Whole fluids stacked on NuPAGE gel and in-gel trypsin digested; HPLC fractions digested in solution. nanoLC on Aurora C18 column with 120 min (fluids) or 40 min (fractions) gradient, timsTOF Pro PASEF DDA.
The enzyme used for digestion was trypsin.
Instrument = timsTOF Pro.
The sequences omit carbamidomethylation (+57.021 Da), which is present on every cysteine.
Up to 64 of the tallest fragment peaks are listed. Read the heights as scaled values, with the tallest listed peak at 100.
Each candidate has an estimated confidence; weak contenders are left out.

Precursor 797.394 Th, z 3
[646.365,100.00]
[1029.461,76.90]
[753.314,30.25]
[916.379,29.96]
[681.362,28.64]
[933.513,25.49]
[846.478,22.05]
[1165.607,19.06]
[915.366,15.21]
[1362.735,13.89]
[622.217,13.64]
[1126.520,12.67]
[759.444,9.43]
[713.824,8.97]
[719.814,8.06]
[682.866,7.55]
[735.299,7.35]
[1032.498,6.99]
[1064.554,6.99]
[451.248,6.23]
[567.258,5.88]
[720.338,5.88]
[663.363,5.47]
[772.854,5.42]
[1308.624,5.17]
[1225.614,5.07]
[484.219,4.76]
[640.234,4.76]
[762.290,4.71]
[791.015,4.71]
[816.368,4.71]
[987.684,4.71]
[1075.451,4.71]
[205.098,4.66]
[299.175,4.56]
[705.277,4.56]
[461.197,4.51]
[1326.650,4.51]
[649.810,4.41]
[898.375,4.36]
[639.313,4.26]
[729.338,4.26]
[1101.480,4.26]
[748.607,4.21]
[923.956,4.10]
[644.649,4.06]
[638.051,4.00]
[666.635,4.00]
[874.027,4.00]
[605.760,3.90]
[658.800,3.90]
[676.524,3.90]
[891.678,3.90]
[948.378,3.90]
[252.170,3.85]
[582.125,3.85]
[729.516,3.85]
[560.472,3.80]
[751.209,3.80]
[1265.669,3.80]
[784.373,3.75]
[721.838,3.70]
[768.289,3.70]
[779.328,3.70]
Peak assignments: 646.37: y5, 1029.46: b9, 753.31: b7, 916.38: b8, 681.36: y12(2+), 933.51: y8, 846.48: y7, 1165.61: y10, 622.22: b6-18, 1126.52: b10, 759.44: y6, 735.30: b7-18, 1064.55: y9, 720.34: b13-18(2+), 772.85: b14(2+), 1308.62: b12-18, 640.23: b6, 816.37: b15(2+), 898.38: b8-18, 729.34: b13(2+)
Proposed peptides:
- HDGDQSLYIPVTMSSIPVFQR 99%
Share of listed intensity explained: 65% | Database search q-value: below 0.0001 | Observed mass: 2389.160 Da | Order not shown by the fragments: H1-S6, P17-R21